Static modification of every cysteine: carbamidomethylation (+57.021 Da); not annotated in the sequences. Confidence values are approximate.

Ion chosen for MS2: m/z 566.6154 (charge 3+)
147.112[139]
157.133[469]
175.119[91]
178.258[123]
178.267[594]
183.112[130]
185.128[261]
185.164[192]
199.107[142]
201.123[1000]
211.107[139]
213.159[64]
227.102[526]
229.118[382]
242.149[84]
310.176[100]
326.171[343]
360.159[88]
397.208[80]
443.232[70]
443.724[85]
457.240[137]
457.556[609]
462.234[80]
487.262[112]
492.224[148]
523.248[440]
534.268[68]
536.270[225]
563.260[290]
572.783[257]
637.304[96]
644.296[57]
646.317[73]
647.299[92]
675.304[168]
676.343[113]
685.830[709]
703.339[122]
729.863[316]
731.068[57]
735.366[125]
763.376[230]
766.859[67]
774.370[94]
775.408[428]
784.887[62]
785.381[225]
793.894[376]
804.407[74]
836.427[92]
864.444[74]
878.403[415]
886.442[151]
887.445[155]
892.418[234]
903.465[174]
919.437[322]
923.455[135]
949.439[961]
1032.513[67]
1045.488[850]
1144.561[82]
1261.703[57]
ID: EVVPEVPEEQGSKDR
Est. probability: 0.99
Close rivals: none
Formula: C71H116N20O28; Calculated monoisotopic mass: 1696.8268 Da; Explained intensity: 38%; Backbone bonds with an ion: 6 of 14; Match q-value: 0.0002; From protein: Microtubule associated protein 1A (MAP1A, A0A096NSP2); Residues: 594-608; Observed mass: 1696.824 Da; Residues the ladder does not order: E1-V2, P7-D14
Identified fragments:
ion	m/z
a2	201.123
y9	1045.488
y12++	685.830
y12+++	457.556
y9++	523.248
b2	229.118
VPE internal	326.171
y10++	572.783
b5-H2O	536.270
b2-H2O	211.107
y13++	735.366
y4-H2O	487.262
b3-H2O	310.176
y11++	637.304
y1	175.119
y10	1144.561

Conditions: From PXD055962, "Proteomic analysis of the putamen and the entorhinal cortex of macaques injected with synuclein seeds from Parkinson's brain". Recorded for this sample: organism: Papio (baboon). Enzymatic digestion was performed using trypsin. Recorded with HCD fragmentation (instrument: Orbitrap Fusion Lumos).